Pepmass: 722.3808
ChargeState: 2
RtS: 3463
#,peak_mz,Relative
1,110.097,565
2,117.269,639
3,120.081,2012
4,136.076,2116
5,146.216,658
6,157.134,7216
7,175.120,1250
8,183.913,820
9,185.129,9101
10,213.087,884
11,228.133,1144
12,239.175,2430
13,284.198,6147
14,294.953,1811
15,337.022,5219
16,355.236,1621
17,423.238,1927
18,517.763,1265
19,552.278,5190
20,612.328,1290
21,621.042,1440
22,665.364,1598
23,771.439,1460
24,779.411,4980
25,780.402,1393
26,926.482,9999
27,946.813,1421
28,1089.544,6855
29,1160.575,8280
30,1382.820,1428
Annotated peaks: 175.120 y1 +R | 423.238 y3 +FT | 552.278 y4 +E | 926.482 y7 +FNI | 1089.544 y8 +Y | 1160.575 y9 +A | 185.129 b2 +AL | 284.198 b3 +V | 355.236 b4 +A | 665.364 b6 +YF | 779.411 b7 +N | 157.134 a2 | 228.133 internal-NI | 120.081 imm. F | 136.076 imm. Y
First choice: ALVAYFNIEFTR
Confidence in the match: probable
Modified residues: none | Monoisotopic mass: 1442.7558 Da | Mass error: -6.1 ppm | Matched intensity: 75% | Cleavages seen: 9 of 11 | Neutral mass: 1442.747 Da | Residues the ladder does not order: A1-L2, F10-T11

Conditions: The origin of the sample is Homo sapiens. The spectra were recorded with HCD fragmentation.